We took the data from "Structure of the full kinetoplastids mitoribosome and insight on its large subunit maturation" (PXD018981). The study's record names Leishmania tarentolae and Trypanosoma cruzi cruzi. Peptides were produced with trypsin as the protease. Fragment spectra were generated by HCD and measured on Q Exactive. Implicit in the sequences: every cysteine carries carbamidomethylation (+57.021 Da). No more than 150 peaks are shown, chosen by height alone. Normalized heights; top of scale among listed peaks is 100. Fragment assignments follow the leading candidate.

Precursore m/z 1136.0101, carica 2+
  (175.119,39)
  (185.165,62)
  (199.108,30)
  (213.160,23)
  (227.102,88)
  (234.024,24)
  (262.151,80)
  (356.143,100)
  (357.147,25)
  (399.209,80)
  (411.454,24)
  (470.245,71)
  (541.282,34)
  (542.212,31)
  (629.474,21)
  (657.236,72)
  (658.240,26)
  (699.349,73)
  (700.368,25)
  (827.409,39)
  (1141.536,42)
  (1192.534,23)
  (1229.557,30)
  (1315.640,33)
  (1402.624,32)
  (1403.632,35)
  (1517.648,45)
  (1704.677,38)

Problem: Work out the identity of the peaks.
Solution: 175.119 [y1 +R] | 262.151 [y2 +S] | 399.209 [y3 +H] | 470.245 [y4 +A] | 541.282 [y5 +A] | 699.349 [y7 +GT] | 827.409 [y8 +Q] | 1141.536 [y11 +GEQ] | 1402.624 [y14 +SSS] | 1517.648 [y15 +D] | 213.160 [b2 +VL] | 185.165 [a2] | 199.108 [PE-CO internal] | 227.102 [PE internal] | 356.143 [PEE internal] | 542.212 [PEEGE internal] | 657.236 [PEEGED internal] | 357.147 [PEE internal 13C] | 658.240 [PEEGED internal 13C] | 1403.632 [y14 13C]

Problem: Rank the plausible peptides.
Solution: VLPEEGEDSSSGEQQGTAAHSR
Certainty: 99%

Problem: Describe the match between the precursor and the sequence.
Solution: Expected m/z 1136.0096; deviation +0.4 ppm.

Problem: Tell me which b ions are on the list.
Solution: b2.

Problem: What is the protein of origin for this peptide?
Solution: Mitochondrial glycoprotein-like protein (LtaPh_0508100, A0A640K9L5, Leishmania tarentolae), residues 239 to 260.